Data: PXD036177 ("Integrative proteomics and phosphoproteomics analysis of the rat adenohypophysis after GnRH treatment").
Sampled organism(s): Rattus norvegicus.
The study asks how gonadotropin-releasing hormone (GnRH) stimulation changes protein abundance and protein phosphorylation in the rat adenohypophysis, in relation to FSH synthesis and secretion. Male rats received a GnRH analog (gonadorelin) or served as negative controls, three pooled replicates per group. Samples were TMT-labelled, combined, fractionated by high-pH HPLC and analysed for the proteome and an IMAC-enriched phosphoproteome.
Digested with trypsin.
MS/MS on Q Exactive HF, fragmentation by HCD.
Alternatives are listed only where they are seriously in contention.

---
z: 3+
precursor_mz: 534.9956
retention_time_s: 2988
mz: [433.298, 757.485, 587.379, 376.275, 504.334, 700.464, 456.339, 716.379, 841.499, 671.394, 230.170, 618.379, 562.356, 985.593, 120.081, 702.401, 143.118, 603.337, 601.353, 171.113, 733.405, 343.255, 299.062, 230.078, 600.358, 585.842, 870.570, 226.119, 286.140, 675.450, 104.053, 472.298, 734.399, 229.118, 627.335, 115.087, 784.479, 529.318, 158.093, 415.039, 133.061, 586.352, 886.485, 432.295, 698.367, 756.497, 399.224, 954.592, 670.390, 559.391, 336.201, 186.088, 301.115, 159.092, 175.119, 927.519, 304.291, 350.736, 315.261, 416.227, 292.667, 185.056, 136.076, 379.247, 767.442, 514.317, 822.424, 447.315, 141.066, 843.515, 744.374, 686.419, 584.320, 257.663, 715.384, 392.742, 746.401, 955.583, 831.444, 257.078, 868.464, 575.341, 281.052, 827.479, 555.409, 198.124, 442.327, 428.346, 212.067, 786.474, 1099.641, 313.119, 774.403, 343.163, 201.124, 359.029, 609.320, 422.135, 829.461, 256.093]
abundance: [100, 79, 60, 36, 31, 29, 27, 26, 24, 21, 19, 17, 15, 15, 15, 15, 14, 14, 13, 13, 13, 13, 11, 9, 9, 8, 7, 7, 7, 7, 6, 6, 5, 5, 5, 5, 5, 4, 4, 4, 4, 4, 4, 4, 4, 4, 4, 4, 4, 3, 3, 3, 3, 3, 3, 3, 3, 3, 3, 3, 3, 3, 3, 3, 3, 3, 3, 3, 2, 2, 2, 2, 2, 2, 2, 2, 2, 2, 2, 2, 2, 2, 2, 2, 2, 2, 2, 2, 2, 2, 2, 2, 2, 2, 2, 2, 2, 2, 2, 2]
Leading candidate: [TMT6plex]-LLMLGLDNAGK[TMT6plex]
Match probability: 99%
Modifications: a TMT 6/10/11-plex tag on the N-terminus and a TMT 6/10/11-plex tag on K11
Formula: C66[13C]8H129N15[15N]2O19S
Precursor mass error: +4.3 ppm
Explained intensity: 66%
Bond coverage: 10 of 10
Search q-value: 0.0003
Species: Rattus norvegicus
Precursor neutral mass: 1601.965 Da
Order not shown by the fragments: none
Annotated peaks: 433.30 = y2, 757.49 = b5, 587.38 = b3, 376.28 = y1, 504.33 = y3, 700.46 = b4, 456.34 = b2, 716.38 = y5-NH3, 230.17 = whole tag, 618.38 = y4, 985.59 = b7, 143.12 = int(LG-CO), 601.35 = y4-NH3, 171.11 = int(LG), 733.41 = y5, 343.26 = b1, 230.08 = int(DN), 870.57 = b6, 286.14 = int(GLD), 104.05 = immonium M, 229.12 = int(LD), 529.32 = precursor-NH3 3+, 158.09 = int(NA-CO), 886.49 = y7-NH3, 399.22 = int(LGLD), 186.09 = int(NA), 301.12 = int(DNA), 315.26 = a1, 428.35 = a2, 1099.64 = b8, 343.16 = int(LDN), 201.12 = int(LD-CO), 829.46 = y6-NH3